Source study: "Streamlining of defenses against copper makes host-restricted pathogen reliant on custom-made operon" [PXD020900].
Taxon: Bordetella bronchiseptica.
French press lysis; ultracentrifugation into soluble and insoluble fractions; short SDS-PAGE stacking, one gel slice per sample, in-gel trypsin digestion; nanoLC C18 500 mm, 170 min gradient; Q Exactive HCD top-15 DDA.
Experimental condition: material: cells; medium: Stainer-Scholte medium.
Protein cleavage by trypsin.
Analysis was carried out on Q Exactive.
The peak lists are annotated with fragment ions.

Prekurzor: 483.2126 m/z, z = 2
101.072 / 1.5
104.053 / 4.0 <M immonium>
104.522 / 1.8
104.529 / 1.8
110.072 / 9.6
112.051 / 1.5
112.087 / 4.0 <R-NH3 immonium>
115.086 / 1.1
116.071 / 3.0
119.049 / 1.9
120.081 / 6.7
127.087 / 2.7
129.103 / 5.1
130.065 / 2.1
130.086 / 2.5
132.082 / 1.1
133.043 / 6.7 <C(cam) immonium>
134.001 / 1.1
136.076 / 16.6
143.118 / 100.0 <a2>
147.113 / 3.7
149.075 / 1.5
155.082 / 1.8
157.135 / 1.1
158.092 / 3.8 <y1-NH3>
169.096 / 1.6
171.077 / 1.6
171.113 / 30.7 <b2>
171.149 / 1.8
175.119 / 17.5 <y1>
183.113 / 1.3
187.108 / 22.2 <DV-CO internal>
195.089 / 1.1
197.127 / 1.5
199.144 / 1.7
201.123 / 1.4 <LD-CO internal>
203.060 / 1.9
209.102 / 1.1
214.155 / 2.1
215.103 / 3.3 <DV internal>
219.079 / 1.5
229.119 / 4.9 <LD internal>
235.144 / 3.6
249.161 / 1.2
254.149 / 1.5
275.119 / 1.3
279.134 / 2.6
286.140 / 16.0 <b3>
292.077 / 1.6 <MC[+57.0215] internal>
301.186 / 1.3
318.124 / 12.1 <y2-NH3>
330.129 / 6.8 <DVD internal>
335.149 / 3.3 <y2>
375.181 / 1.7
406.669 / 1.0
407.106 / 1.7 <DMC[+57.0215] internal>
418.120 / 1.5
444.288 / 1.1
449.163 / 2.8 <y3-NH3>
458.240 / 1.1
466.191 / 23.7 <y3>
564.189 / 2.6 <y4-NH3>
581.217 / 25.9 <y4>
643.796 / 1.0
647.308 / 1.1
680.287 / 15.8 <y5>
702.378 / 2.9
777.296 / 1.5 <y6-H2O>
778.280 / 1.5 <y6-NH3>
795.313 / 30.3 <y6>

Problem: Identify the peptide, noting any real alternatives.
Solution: GLDVDMC[+57.0215]R
Posterior probability: 0.99

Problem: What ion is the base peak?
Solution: m/z: 143.118 | Ion: a2 | Description: the first 2 residues (GL), charge 1+, minus CO

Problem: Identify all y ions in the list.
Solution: y1, y2, y3, y4, y5 and y6.

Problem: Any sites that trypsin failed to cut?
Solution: No site was missed.

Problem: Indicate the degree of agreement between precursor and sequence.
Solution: Calculated m/z: 483.2126; error: 0.0 ppm.